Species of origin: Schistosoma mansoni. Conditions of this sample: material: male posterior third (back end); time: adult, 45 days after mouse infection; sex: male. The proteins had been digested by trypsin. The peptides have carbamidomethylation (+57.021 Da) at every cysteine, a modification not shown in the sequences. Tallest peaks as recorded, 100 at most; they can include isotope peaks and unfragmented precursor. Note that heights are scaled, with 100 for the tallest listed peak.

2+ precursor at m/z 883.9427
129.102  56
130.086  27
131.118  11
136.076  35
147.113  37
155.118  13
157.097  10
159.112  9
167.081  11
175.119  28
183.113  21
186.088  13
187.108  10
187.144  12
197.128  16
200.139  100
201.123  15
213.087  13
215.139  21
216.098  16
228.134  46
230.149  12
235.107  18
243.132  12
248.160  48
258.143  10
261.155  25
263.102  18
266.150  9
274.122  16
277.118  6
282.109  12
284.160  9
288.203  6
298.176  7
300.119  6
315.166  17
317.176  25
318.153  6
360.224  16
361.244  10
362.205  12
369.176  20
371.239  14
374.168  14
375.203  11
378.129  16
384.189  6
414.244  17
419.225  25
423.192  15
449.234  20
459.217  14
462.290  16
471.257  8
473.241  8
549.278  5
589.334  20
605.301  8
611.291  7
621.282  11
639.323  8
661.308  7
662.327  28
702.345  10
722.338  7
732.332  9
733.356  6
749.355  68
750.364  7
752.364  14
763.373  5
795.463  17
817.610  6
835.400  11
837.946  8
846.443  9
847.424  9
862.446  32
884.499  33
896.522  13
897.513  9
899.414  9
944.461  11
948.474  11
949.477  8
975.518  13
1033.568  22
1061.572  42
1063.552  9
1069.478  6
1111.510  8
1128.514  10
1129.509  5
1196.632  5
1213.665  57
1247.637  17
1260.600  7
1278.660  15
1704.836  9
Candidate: NLFDPM[Oxidation]HTGYITLTK (firm)
Modifications: oxidation on M6; Chemical formula: C80H123N19O24S; Cleavages seen: 9 of 14; Species: Schistosoma mansoni; Measured neutral mass: 1765.871 Da
Annotation: y1-H2O 129.102 | y1-NH3 130.086 | imm. Y 136.076 | y1 147.113 | a2 200.139 | b2 228.134 | y2-H2O 230.149 | y2 248.160 | y3 361.244 | b3 375.203 | y4 462.290 | internal LFDP 473.241 | y11(2+) 639.323 | y7 795.463 | y9 1033.568 | b10-CH4SO 1128.514 | b10-CH4SO iso1 1129.509